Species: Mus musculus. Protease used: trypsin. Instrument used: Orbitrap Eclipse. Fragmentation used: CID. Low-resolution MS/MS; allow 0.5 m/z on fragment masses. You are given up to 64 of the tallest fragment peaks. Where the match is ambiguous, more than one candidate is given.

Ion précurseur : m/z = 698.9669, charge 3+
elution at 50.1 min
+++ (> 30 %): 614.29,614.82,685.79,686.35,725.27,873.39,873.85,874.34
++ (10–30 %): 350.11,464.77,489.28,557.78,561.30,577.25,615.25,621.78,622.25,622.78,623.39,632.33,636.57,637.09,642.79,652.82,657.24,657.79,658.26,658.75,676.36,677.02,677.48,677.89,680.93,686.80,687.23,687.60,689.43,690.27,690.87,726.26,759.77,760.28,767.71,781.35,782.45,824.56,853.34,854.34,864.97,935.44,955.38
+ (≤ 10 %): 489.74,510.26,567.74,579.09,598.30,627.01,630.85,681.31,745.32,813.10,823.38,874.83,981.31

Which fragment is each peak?
* 350.11 = b3
* 464.77 = y8++
* 557.78 = y9++
* 577.25 = y5
* 621.78 = y10++
* 657.79 = b10++
* 685.79 = y11++
* 725.27 = b6
* 726.26 = b6 13C
* 759.77 = b12++
* 781.35 = y7
* 853.34 = b7
* 854.34 = b7 13C
* 873.39 = y14++
* 981.31 = b8

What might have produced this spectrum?
GEYPDYQQWM(+15.99)GFSDSIR
Match confidence: high, 99%